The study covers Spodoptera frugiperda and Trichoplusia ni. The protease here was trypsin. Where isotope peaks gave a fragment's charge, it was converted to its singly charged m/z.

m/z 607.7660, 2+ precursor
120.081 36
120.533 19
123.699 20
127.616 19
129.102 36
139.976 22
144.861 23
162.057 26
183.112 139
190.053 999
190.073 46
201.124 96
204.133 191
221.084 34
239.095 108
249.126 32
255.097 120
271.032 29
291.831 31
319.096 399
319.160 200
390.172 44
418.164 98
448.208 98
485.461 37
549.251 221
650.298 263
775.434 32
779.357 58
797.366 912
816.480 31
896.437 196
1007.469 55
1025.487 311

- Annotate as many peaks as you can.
  120.08  imm. F
129.10  y_1-H2O+
162.06  a_1+
190.05  b_1+
204.13  y_2+
255.10  b_2-CH4SO+
319.10  b_2+
319.16  y_3+
390.17  a_3+
418.16  b_3+
448.21  y_4+
549.25  y_5+
650.30  y_6+
779.36  y_7-H2O+
797.37  y_7+
896.44  y_8+
1007.47  y_9-H2O+
1025.49  y_9+

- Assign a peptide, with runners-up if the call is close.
  (ac)-M(ox)EVFTTEDGK, very strong

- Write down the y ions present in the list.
  y2, y3, y4, y5, y6, y7, y8 and y9.

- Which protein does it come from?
  Uncharacterized protein LOC113498092 (LOC113498092, A0A7E5W1K9, Trichoplusia ni), residues 1 to 10.